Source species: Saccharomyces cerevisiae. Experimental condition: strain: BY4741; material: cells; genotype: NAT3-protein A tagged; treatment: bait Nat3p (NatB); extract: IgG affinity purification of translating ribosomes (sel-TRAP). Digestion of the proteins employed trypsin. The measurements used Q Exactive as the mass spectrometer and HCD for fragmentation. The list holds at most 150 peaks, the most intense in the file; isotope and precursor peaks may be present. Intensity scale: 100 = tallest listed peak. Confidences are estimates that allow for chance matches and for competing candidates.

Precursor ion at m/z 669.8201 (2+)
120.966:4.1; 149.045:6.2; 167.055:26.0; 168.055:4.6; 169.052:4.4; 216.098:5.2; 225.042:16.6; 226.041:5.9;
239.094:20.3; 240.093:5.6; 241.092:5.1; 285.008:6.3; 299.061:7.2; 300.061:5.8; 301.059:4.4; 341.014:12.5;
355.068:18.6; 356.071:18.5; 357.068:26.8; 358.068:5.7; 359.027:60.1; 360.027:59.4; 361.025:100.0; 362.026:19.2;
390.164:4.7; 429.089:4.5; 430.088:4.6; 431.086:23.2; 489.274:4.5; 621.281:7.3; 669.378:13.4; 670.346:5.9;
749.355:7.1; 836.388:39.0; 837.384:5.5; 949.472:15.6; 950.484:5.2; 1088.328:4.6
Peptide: SSSQLSMELSNR (90%)
Mods: none
Molecular formula: C52H91N17O22S
Explained intensity: 13%
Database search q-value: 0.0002
Organism: Saccharomyces cerevisiae
Precursor neutral mass: 1337.626 Da
Labelled peaks: {"489.274": "y4", "749.355": "y6", "836.388": "y7", "949.472": "y8", "390.164": "b4", "837.384": "y7 isotope"}